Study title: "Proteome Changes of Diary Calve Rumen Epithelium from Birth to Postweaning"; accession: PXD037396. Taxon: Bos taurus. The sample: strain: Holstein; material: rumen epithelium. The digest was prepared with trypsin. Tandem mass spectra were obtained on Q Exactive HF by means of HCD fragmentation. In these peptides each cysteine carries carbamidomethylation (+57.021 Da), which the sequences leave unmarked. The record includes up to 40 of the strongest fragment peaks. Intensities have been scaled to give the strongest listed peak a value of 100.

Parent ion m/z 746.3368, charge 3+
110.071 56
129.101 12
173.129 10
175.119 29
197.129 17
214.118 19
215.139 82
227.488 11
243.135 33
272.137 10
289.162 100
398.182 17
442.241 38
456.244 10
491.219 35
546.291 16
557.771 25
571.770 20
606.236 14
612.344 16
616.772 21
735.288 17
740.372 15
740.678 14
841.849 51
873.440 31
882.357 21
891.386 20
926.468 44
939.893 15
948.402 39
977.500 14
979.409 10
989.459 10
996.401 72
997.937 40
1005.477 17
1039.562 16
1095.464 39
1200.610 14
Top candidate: no reliable match